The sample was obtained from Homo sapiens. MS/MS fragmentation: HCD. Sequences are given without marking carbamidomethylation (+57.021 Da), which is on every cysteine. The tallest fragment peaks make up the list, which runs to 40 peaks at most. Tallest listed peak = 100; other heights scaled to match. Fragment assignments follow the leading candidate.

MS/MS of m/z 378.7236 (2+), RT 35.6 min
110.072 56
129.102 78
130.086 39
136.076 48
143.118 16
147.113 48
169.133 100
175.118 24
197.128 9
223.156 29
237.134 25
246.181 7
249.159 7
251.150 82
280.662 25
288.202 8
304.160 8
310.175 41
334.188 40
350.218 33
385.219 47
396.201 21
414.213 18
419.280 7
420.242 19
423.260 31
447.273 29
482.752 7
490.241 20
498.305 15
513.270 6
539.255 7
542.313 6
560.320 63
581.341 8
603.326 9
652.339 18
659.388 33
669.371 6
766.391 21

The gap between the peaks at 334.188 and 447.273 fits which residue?
The separation is 113.085, consistent with leucine or isoleucine (L/I) at residue mass 113.084.

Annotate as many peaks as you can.
147.113 → y1 +K
310.175 → y2 +Y
423.260 → y3 +L
560.320 → y4 +H
280.662 → y4++
659.388 → y5 +V
197.128 → b2 +PV
334.188 → b3 +H
447.273 → b4 +L
129.102 → y1-H2O
130.086 → y1-NH3
169.133 → a2
419.280 → a4
223.156 → int HL-CO
237.134 → int VH
251.150 → int HL
350.218 → int VHL
414.213 → int HLY
110.072 → imm H
136.076 → imm Y

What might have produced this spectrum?
  PVHLYK | secure

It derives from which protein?
5'-nucleotidase domain-containing protein 3 (NT5DC3, Q86UY8), residues 243 to 248; it is shared, with other genes numbering 1.

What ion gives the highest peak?
m/z 169.133 is a2: the first 2 residues (PV), charge 1+, minus CO.